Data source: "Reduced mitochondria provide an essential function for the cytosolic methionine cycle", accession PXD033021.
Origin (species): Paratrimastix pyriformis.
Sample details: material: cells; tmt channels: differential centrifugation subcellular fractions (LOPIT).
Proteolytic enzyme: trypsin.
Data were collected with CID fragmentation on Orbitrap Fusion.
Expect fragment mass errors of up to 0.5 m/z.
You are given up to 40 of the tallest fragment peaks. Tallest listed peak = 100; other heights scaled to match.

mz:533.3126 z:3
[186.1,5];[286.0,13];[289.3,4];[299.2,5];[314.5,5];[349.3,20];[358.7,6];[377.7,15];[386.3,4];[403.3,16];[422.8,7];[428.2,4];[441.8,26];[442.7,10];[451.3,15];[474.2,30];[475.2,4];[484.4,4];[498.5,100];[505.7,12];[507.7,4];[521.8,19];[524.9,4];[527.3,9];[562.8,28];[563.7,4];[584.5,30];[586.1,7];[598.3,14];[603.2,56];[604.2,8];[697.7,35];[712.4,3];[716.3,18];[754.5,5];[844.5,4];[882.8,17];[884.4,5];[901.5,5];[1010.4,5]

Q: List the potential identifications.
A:
  (tmt)-VAALIGQLEANNR (near certain)

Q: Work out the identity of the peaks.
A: 289.3 is y2 +NR; 403.3 is y3 +N; 474.2 is y4 +A; 603.2 is y5 +E; 716.3 is y6 +L; 358.7 is y6^2; 844.5 is y7 +Q; 422.8 is y7^2; 901.5 is y8 +G; 451.3 is y8^2; 507.7 is y9^2 +I; 584.5 is b4; 697.7 is b5 +I; 349.3 is b5^2; 754.5 is b6 +G; 377.7 is b6^2; 882.8 is b7 +Q; 441.8 is b7^2; 498.5 is b8^2 +L; 562.8 is b9^2 +E; 598.3 is b10^2 +A; 712.4 is b12^2 +NN; 386.3 is y3-NH3; 527.3 is p-H2O^3; 475.2 is y4 M+1; 604.2 is y5 M+1

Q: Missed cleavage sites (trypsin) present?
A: Zero.

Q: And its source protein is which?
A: Cilia- and flagella-associated protein 57 (PAPYR_4315, A0ABQ8UQG6), residues 528 to 540.

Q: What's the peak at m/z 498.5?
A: It is b8^2 at m/z 498.5: the first 8 residues (VAALIGQL), charge 2+.

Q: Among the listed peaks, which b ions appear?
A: b4, b5, b6, b7, b8, b9, b10 and b12.